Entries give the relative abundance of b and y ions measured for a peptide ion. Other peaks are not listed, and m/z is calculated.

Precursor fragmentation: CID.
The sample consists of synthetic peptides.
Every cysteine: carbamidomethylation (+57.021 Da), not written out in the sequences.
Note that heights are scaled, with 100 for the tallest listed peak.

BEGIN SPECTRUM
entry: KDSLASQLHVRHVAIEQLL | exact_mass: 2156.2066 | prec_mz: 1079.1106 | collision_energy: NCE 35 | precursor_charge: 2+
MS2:
515.282/2 = b5;
615.371/2 = y5;
686.408/3 = y6;
714.428/1 = y12²⁺;
730.373/2 = b7;
736.410/8 = b13²⁺;
771.929/19 = b14²⁺;
778.457/2 = y13²⁺;
785.477/2 = y7;
821.973/2 = y14²⁺;
828.471/45 = b15²⁺;
843.457/7 = b8;
857.492/2 = y15²⁺;
892.992/40 = b16²⁺;
922.536/8 = y8;
957.021/78 = b17²⁺;
980.516/10 = b9;
1013.563/100 = b18²⁺;
1015.063/15 = y18²⁺;
1177.705/13 = y10;
1235.686/8 = b11;
1314.764/17 = y11;
1372.744/6 = b12;
1427.848/8 = y12;
1471.813/18 = b13;
1542.850/6 = b14;
1555.907/2 = y13;
1642.939/5 = y14;
1655.934/5 = b15;
1713.976/2 = y15;
1784.977/1 = b16
END SPECTRUM

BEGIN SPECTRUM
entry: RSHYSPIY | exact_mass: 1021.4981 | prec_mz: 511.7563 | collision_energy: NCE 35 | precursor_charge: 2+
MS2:
182.081/9 = y1;
244.140/1 = b2;
295.165/3 = y2;
316.151/3 = b5²⁺;
364.677/35 = b6²⁺;
381.199/8 = b3;
390.190/1 = y6²⁺;
392.218/23 = y3;
421.219/100 = b7²⁺;
479.250/11 = y4;
544.263/11 = b4;
631.295/38 = b5;
642.313/2 = y5;
728.347/1 = b6;
779.372/2 = y6;
841.432/15 = b7
END SPECTRUM

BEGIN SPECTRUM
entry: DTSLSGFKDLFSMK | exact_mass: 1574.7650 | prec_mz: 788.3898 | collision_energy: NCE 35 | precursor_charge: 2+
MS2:
278.153/5 = y2;
304.114/3 = b3;
365.185/12 = y3;
417.198/1 = b4;
418.711/1 = b8²⁺;
476.225/1 = b9²⁺;
504.230/7 = b5;
508.268/1 = y8²⁺;
512.254/10 = y4;
536.778/3 = y9²⁺;
561.251/3 = b6;
580.294/22 = y10²⁺;
606.301/3 = b11²⁺;
625.338/35 = y5;
636.836/21 = y11²⁺;
649.817/5 = b12²⁺;
680.352/52 = y12²⁺;
708.320/9 = b7;
715.337/4 = b13²⁺;
730.876/100 = y13²⁺;
740.365/21 = y6;
836.415/3 = b8;
868.460/20 = y7;
951.442/33 = b9;
1015.528/14 = y8;
1064.526/10 = b10;
1072.550/42 = y9;
1159.582/53 = y10;
1211.594/9 = b11;
1272.666/4 = y11;
1298.626/7 = b12;
1359.698/3 = y12;
1429.667/7 = b13
END SPECTRUM

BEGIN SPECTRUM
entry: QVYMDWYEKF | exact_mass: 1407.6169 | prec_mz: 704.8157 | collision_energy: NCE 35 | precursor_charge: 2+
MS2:
228.134/11 = b2;
294.181/67 = y2;
391.198/22 = b3;
423.224/33 = y3;
522.238/44 = b4;
586.287/100 = y4;
591.252/78 = y8²⁺;
622.276/56 = b9²⁺;
637.265/33 = b5;
772.366/78 = y5;
823.344/11 = b6;
887.393/100 = y6;
1018.434/56 = y7;
1115.450/56 = b8;
1181.497/100 = y8
END SPECTRUM

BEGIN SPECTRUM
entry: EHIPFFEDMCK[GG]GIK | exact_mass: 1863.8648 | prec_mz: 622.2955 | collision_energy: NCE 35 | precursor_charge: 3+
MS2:
260.197/1 = y2;
267.109/4 = b2;
317.218/4 = y3;
380.193/8 = b3;
425.717/9 = y6²⁺;
450.716/2 = b7²⁺;
483.231/7 = y7²⁺;
508.230/2 = b8²⁺;
547.752/8 = y8²⁺;
559.356/5 = y4;
573.750/3 = b9²⁺;
694.820/3 = y10²⁺;
719.387/13 = y5;
743.347/100 = y11²⁺;
771.382/3 = b6;
774.834/2 = b11²⁺;
799.889/16 = y12²⁺;
803.345/1 = b12²⁺;
850.427/7 = y6;
859.887/10 = b13²⁺;
868.418/2 = y13²⁺;
900.425/2 = b7;
965.454/6 = y7;
1015.452/3 = b8;
1094.497/2 = y8
END SPECTRUM

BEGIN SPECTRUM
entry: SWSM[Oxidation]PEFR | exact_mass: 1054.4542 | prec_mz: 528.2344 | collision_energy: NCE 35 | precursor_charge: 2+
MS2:
175.119/2 = y1;
274.119/38 = b2;
274.645/2 = y4²⁺;
322.187/6 = y2;
361.151/4 = b3;
391.679/6 = y6²⁺;
484.718/4 = y7²⁺;
508.186/19 = b4;
548.283/50 = y4;
695.318/10 = y5;
734.281/3 = b6;
782.350/100 = y6;
881.350/2 = b7
END SPECTRUM